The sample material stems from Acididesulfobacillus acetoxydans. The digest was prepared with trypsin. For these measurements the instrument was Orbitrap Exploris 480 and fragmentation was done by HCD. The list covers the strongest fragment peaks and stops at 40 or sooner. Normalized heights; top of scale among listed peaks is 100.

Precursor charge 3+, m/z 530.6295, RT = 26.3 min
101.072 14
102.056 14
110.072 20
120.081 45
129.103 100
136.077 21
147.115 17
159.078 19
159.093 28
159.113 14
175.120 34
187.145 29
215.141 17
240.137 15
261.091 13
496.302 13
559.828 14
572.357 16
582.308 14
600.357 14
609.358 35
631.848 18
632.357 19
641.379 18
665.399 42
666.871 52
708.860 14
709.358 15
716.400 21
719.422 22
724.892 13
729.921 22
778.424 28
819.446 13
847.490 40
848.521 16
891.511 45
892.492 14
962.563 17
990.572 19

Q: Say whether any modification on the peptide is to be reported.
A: No, there is none to report.

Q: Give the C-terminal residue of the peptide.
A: Arginine [R].

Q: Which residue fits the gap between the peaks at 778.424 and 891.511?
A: Here the gap is 113.087, a match for leucine or isoleucine (L/I) with its residue mass of 113.084.

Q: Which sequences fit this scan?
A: ASVDGGLVLFKAEQR
Confidence: 99%

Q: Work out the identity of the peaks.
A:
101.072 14 immonium Q
102.056 14 immonium E
110.072 20 none
120.081 45 immonium F
129.103 100 none
136.077 21 none
147.115 17 none
159.078 19 b2
159.093 28 none
159.113 14 none
175.120 34 y1
187.145 29 none
215.141 17 none
240.137 15 b3-H2O
261.091 13 none
496.302 13 none
559.828 14 none
572.357 16 none
582.308 14 none
600.357 14 y11-H2O++
609.358 35 y11++
631.848 18 none
632.357 19 none
641.379 18 none
665.399 42 none
666.871 52 y12++
708.860 14 none
709.358 15 none
716.400 21 y13++
719.422 22 none
724.892 13 none
729.921 22 none
778.424 28 y6
819.446 13 none
847.490 40 none
848.521 16 none
891.511 45 y7
892.492 14 none
962.563 17 none
990.572 19 y8

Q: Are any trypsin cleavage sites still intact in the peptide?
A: The enzyme failed to cut after K11, giving a count of 1.

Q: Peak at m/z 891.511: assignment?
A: The peak at m/z 891.511 is y7: the last 7 residues (LFKAEQR), charge 1+.